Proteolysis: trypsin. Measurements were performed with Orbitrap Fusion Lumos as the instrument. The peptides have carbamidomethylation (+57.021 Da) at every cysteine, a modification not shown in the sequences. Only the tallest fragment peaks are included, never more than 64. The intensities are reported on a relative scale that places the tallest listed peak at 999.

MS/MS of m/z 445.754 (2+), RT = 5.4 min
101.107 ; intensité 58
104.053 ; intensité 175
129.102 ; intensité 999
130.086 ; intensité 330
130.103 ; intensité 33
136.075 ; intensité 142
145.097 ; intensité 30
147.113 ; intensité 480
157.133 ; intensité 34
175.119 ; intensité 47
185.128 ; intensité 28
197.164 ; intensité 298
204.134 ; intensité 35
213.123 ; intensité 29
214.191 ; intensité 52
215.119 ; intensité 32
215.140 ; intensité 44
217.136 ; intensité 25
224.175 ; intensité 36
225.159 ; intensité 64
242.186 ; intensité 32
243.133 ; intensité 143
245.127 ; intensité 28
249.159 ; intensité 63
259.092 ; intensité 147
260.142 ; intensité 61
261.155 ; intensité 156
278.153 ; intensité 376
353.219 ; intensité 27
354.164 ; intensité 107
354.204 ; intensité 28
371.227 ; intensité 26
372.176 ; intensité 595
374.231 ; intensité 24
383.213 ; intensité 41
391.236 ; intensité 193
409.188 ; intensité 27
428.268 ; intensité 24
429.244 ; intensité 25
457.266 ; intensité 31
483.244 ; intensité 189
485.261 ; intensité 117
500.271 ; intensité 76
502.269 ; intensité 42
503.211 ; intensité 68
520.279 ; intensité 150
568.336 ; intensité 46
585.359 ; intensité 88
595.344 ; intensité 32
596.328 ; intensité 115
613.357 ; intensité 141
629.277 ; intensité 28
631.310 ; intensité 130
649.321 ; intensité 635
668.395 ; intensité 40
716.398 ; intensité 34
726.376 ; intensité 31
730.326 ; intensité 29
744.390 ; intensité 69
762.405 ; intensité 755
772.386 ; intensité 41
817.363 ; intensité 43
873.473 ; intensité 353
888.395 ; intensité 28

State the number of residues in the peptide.
7 amino acid residues.

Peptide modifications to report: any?
No, none to report.

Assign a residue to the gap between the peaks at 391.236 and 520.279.
For a gap of 129.043, the match is glutamate (E), with residue mass 129.043.

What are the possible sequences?
KLEELMK (0.85) or KIEELMK (0.10)
The sequence fits with Ile and with Leu.

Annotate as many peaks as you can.
101.107 a1; 104.053 immonium M; 129.102 y1-H2O; 130.086 y1-NH3; 147.113 y1; 214.191 a2; 215.140 int. LE-CO; 224.175 b2-H2O; 225.159 b2-NH3; 242.186 b2; 243.133 int. LE; 259.092 int. EE; 260.142 y2-H2O; 278.153 y2; 353.219 b3-H2O; 354.164 int. LEE-H2O; 354.204 b3-NH3; 371.227 b3; 372.176 int. LEE; 391.236 y3; 483.244 b4-NH3; 485.261 int. LEEL; 500.271 b4; 502.269 y4-H2O; 520.279 y4; 585.359 a5; 595.344 b5-H2O; 596.328 b5-NH3; 613.357 b5; 631.310 y5-H2O; 649.321 y5; 716.398 a6; 744.390 b6; 762.405 y6